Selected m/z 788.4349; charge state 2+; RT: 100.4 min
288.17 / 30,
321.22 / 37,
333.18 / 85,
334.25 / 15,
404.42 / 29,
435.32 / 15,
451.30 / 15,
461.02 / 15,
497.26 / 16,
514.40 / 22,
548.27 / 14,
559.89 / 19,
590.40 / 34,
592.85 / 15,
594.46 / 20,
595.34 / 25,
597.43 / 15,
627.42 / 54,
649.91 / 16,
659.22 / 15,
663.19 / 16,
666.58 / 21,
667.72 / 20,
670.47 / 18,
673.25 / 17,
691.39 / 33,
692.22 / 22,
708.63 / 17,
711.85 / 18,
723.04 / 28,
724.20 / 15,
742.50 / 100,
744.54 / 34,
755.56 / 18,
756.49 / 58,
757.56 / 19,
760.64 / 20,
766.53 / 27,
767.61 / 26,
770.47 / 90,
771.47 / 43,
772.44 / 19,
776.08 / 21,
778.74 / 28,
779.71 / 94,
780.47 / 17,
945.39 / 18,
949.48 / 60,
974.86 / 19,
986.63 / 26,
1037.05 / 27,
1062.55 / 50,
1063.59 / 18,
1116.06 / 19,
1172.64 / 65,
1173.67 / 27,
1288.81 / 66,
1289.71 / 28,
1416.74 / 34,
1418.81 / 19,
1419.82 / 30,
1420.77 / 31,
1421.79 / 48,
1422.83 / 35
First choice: [+304.2071]-VGETEELPEIR - 0.99
Modifications: a TMTpro tag on the N-terminus
Monoisotopic mass: 1574.8476 Da
Intensity explained: 37%
Backbone bonds with an ion: 7 of 10
Protein match: Bridge-like lipid transfer protein family member 1 (BLTP1, Q2LD37)
Precursor neutral mass: 1574.855 Da
Fragment assignments:
288.17  y2
404.42  b1
497.26  y4-NH3
514.40  y4
590.40  b3
627.42  y5
691.39  b4
756.49  y6
757.56  y6 M+1
779.71  precursor-H2O^2+
949.48  b6
986.63  y8
1062.55  b7
1063.59  b7 M+1
1172.64  y10
1173.67  y10 M+1
1288.81  b9
1289.71  b9 M+1

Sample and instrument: The biological source of the sample is Homo sapiens. Sample conditions: strain: HEK293A; material: cells; extract: streptavidin pulldown of biotinylated proteins; multiplexed conditions: Galphaq(Q209L)-TurboID, Galphaq(wild type)-TurboID, TurboID-CaaX control. Proteolysis was carried out with trypsin. Instrument: Orbitrap Fusion; fragmentation: CID. Fragment m/z values are accurate only to about 0.5.